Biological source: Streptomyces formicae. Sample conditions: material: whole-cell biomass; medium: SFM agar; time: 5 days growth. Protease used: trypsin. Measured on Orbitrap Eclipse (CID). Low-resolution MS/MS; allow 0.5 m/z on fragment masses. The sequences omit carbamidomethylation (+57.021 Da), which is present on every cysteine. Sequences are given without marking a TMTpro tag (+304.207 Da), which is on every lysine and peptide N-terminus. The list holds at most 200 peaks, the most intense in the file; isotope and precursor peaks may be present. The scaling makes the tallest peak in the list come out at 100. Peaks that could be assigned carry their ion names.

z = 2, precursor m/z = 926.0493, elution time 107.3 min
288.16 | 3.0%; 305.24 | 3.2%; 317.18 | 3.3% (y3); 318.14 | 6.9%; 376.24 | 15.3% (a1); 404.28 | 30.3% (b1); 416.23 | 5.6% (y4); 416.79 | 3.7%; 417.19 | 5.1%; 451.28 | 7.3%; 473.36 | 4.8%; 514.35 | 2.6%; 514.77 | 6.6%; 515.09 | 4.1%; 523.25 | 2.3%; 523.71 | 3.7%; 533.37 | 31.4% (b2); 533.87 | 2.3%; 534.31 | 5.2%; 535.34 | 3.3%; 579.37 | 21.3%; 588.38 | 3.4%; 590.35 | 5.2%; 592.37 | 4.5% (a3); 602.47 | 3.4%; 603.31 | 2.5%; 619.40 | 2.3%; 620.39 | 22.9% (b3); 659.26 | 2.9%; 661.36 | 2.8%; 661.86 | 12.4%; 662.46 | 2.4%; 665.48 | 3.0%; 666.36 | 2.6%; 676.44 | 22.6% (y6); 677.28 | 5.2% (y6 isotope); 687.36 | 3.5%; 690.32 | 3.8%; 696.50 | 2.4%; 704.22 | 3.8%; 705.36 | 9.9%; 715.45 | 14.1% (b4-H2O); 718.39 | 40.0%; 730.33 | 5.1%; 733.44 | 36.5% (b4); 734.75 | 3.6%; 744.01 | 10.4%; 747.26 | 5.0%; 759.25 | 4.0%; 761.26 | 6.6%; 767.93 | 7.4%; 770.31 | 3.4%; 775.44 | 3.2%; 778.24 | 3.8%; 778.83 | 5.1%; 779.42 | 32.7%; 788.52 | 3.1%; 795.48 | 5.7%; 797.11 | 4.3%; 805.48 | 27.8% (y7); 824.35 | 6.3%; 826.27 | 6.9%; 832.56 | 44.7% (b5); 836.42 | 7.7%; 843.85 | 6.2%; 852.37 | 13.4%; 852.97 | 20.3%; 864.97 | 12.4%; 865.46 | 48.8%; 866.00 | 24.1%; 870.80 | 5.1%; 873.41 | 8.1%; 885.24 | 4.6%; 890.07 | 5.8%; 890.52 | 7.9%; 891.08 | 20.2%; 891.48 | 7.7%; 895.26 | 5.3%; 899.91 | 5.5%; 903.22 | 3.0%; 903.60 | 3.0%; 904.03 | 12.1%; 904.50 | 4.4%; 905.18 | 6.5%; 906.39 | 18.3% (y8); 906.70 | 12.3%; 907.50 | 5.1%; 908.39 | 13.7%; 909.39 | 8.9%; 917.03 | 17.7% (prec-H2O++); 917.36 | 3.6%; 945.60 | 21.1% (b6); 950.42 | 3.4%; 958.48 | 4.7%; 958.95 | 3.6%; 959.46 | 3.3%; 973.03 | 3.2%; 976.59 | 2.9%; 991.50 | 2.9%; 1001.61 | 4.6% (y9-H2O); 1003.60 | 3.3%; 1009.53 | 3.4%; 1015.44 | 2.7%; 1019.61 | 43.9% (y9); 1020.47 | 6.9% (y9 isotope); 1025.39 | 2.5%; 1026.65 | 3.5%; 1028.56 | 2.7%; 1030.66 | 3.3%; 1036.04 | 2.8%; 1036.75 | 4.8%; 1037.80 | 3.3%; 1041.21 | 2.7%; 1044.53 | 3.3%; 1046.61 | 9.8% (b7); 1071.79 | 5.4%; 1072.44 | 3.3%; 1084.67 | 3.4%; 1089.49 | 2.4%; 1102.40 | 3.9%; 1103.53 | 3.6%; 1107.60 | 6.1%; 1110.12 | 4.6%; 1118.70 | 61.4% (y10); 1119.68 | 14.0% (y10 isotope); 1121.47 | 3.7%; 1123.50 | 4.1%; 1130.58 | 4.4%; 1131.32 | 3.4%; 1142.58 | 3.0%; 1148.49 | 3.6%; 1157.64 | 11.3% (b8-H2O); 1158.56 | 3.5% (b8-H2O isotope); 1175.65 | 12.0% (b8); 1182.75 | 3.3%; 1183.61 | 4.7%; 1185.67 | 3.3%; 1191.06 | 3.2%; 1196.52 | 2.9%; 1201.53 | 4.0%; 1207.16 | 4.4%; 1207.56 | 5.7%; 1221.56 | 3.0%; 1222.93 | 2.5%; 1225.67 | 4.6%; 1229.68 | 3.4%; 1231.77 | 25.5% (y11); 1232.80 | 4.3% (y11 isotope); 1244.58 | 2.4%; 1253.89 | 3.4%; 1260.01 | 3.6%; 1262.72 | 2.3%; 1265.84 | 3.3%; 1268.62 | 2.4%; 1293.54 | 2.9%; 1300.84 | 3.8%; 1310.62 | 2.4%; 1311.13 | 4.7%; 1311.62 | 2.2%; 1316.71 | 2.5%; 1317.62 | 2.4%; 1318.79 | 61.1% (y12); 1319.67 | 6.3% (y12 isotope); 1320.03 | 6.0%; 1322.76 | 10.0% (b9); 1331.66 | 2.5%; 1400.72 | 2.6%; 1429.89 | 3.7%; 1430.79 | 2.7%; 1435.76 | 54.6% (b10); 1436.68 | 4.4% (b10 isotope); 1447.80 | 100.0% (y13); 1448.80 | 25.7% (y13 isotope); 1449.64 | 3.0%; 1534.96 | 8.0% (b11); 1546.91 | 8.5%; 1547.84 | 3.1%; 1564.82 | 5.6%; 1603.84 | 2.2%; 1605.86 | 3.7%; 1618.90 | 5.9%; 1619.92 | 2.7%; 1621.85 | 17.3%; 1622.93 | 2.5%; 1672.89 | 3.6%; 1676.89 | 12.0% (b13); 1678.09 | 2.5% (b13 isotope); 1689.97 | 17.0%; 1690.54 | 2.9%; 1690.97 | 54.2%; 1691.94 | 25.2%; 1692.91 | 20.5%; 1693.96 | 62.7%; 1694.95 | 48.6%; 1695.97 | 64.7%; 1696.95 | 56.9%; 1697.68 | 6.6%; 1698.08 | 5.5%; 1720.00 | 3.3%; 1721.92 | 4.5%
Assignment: VESIVLTEFIVAAR (prob. 99%)
Chemical formula: C79[13C]7H144N18[15N]2O24
Share of listed intensity explained: 39%
Backbone bonds with an ion: 12 of 13
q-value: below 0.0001
From protein: Transcriptional regulator, TetR family (KY5_0171c, A0A291Q0G4)
Residues: 108-121
Species: Streptomyces formicae